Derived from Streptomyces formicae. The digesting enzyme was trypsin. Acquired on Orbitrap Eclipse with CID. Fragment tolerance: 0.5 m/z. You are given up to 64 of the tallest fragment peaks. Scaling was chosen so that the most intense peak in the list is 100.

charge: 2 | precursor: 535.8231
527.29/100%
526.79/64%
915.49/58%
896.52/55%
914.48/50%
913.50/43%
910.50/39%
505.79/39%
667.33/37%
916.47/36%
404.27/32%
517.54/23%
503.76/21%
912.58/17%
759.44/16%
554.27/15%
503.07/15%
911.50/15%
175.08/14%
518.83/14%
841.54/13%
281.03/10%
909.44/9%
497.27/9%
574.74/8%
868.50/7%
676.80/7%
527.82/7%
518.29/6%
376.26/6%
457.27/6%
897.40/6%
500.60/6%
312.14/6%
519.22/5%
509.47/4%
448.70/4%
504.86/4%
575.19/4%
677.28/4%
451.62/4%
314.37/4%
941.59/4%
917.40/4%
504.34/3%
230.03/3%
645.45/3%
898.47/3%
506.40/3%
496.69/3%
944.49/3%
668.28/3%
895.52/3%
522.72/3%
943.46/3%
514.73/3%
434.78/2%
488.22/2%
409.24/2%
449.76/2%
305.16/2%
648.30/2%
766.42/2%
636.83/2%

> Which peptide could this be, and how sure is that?
- (+304.21)-VLGANHR | 0.99

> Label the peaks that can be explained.
y1 at 175.08, y2 at 312.14, y4 at 497.27, y5 at 554.27, y6 at 667.33, b1 at 404.27, b2 at 517.54, b4 at 645.45, b5 at 759.44, b6 at 896.52, y3-NH3 at 409.24, a1 at 376.26, a6 at 868.50, precursor-H2O++ at 527.29, y6 13C at 668.28, b6 13C at 897.40

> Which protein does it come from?
Catalase-peroxidase (katG, A0A291Q0V3), residues 631 to 637.

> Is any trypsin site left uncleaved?
Zero.

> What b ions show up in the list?
b1, b2, b4, b5 and b6.